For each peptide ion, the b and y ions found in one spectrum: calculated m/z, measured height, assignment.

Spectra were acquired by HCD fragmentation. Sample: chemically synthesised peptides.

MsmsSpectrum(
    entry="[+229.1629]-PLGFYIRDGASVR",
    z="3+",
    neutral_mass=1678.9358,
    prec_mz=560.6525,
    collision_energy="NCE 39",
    mz_values=np.array([175.119, 274.187, 327.223, 361.219, 380.707, 432.257, 437.249, 440.307, 489.278, 497.328, 518.780, 538.826, 592.315, 596.340, 604.305, 620.825, 624.851, 644.397, 660.369, 677.367, 703.885, 753.419, 807.460, 920.544, 1036.553]),
    intensity_values=np.array([100, 6, 2, 5, 2, 4, 2, 13, 78, 52, 2, 6, 4, 11, 34, 9, 8, 64, 16, 8, 32, 16, 38, 7, 4]),
    ann=["y(1)", "y(2)", "b(1)", "y(3)", "y(7)++", "y(4)", "y(8)++", "b(2)", "y(5)", "b(3)", "y(9)++", "b(7)++", "y(10)++", "b(8)++", "y(6)", "y(11)++", "b(9)++", "b(4)", "b(10)++", "y(12)++", "b(11)++", "b(12)++", "b(5)", "b(6)", "y(9)"]
)

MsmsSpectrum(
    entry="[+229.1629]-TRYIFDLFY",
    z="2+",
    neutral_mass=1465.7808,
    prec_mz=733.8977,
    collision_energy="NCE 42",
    mz_values=np.array([182.081, 329.150, 331.218, 382.237, 455.771, 487.319, 513.284, 569.827, 643.361, 650.382, 763.466, 910.535, 1025.562, 1138.646]),
    intensity_values=np.array([7, 5, 2, 2, 5, 3, 100, 4, 1, 3, 2, 5, 54, 3]),
    ann=["y(1)", "y(2)", "b(1)", "b(4)++", "b(5)++", "b(2)", "b(6)++", "b(7)++", "b(8)++", "b(3)", "b(4)", "b(5)", "b(6)", "b(7)"]
)

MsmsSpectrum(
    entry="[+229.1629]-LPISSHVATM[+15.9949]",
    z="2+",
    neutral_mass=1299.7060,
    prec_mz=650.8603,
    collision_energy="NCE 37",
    mz_values=np.array([166.053, 267.101, 338.138, 343.254, 432.761, 437.206, 440.307, 482.295, 517.813, 553.391, 574.265, 640.423, 727.455, 864.514, 963.582, 1034.620]),
    intensity_values=np.array([19, 16, 4, 52, 75, 1, 3, 24, 14, 12, 1, 23, 100, 22, 5, 2]),
    ann=["y(1)", "y(2)", "y(3)", "b(1)", "b(6)++", "y(4)", "b(2)", "b(7)++", "b(8)++", "b(3)", "y(5)", "b(4)", "b(5)", "b(6)", "b(7)", "b(8)"]
)

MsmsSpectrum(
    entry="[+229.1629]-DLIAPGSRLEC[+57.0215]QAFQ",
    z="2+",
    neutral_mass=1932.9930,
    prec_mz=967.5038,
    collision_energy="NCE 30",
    mz_values=np.array([147.076, 294.145, 345.197, 365.182, 458.281, 520.309, 571.365, 576.851, 641.372, 642.402, 653.271, 721.387, 739.455, 785.416, 796.477, 820.935, 894.469, 1039.610, 1138.531, 1195.552, 1281.736, 1292.605, 1363.642, 1476.726, 1569.826, 1589.810, 1640.863, 1787.931]),
    intensity_values=np.array([16, 18, 59, 3, 56, 5, 80, 2, 19, 98, 4, 6, 1, 31, 2, 61, 100, 2, 2, 3, 4, 57, 38, 15, 2, 16, 4, 2]),
    ann=["y(1)", "y(2)", "b(1)", "y(3)", "b(2)", "b(8)++", "b(3)", "b(9)++", "b(10)++", "b(4)", "y(5)", "b(11)++", "b(5)", "b(12)++", "b(6)", "b(13)++", "b(14)++", "b(8)", "y(9)", "y(10)", "b(10)", "y(11)", "y(12)", "y(13)", "b(12)", "y(14)", "b(13)", "b(14)"]
)

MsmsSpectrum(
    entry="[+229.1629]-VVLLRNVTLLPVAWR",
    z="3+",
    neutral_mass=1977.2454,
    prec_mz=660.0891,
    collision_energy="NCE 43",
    mz_values=np.array([175.119, 314.682, 329.239, 361.198, 405.792, 428.307, 432.235, 462.813, 512.347, 531.304, 541.391, 562.871, 619.413, 628.357, 654.475, 675.955, 719.438, 724.482, 741.441, 774.016, 775.980, 809.534, 825.514, 854.525, 902.574, 955.572, 1023.688, 1054.641, 1124.735, 1168.684, 1237.819, 1350.903]),
    intensity_values=np.array([100, 9, 34, 10, 24, 36, 13, 9, 5, 6, 44, 25, 44, 52, 18, 47, 1, 9, 14, 9, 2, 3, 7, 11, 2, 16, 1, 6, 2, 8, 2, 3]),
    ann=["y(1)", "y(5)++", "b(1)", "y(2)", "b(5)++", "b(2)", "y(3)", "b(6)++", "b(7)++", "y(4)", "b(3)", "b(8)++", "b(9)++", "y(5)", "b(4)", "b(10)++", "y(12)++", "b(11)++", "y(6)", "b(12)++", "y(13)++", "b(13)++", "y(14)++", "y(7)", "b(14)++", "y(8)", "b(7)", "y(9)", "b(8)", "y(10)", "b(9)", "b(10)"]
)

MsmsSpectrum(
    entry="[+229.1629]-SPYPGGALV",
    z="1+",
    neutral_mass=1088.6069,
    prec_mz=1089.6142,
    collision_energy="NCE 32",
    mz_values=np.array([317.202, 414.255, 513.303, 577.318, 674.371, 676.366, 731.393, 773.419, 788.414, 859.451, 972.535]),
    intensity_values=np.array([47, 4, 84, 100, 3, 7, 10, 31, 18, 35, 25]),
    ann=["b(1)", "b(2)", "y(6)", "b(3)", "b(4)", "y(7)", "b(5)", "y(8)", "b(6)", "b(7)", "b(8)"]
)

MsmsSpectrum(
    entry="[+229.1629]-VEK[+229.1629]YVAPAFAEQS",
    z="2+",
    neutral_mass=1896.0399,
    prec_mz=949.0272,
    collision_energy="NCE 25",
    mz_values=np.array([234.108, 329.239, 363.151, 434.188, 458.281, 574.858, 581.257, 623.384, 658.903, 732.437, 749.346, 767.955, 815.539, 820.384, 832.477, 896.506, 978.602, 1077.671, 1148.708, 1316.798]),
    intensity_values=np.array([13, 5, 5, 4, 5, 22, 3, 2, 21, 41, 47, 55, 4, 18, 87, 100, 5, 20, 36, 4]),
    ann=["y(2)", "b(1)", "y(3)", "y(4)", "b(2)", "b(6)++", "y(5)", "b(7)++", "b(8)++", "b(9)++", "y(7)", "b(10)++", "b(3)", "y(8)", "b(11)++", "b(12)++", "b(4)", "b(5)", "b(6)", "b(8)"]
)

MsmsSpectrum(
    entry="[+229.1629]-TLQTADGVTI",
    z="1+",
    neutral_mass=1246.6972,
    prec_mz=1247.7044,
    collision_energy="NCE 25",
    mz_values=np.array([331.218, 444.302, 572.361, 673.408, 744.445, 804.410, 859.472, 916.494, 917.494, 1015.562, 1116.610]),
    intensity_values=np.array([6, 12, 27, 20, 28, 2, 100, 23, 3, 90, 31]),
    ann=["b(1)", "b(2)", "b(3)", "b(4)", "b(5)", "y(8)", "b(6)", "b(7)", "y(9)", "b(8)", "b(9)"]
)